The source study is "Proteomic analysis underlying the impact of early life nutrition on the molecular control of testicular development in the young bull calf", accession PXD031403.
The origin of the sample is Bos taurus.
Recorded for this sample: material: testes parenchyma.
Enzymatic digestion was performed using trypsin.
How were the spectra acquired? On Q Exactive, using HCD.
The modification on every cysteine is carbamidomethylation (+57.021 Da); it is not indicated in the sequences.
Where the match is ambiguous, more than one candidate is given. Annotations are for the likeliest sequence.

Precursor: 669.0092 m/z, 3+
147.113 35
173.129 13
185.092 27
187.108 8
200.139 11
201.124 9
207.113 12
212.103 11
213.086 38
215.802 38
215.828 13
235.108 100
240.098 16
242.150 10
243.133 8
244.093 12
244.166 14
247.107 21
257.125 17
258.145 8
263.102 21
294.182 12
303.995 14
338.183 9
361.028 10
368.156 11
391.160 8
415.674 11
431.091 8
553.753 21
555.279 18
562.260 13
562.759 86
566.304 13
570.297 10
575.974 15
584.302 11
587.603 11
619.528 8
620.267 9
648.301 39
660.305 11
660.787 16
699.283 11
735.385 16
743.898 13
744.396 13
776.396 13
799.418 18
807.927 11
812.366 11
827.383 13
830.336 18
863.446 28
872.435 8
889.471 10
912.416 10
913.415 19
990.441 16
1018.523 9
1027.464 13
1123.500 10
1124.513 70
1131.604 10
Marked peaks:
y1: 147.113
y5: 648.301
y6: 776.396
y7: 889.471
y8: 1018.523
y9: 1131.604
y9²⁺: 566.304
y12²⁺: 743.898
y13²⁺: 807.927
b2: 263.102
b3: 391.160
y2-NH3: 258.145
y5-CH4SO: 584.302
y12-NH3²⁺: 735.385
y13-NH3²⁺: 799.418
y14-NH3²⁺: 863.446
a2: 235.108
y12²⁺ M+1: 744.396
Matches:
1) DFQQQQVLELKPM(ox)EQK, probability 99%
PTMs: oxidation on M13; Molecular formula: C87H141N23O29S; Calculated mass: 2003.9986 Da; Mass error: +3.6 ppm; Bonds covered: 9 of 15; Organism: Bos taurus; Order not fixed by the main ion series: D1-F2, Q5-V7, P12-Q15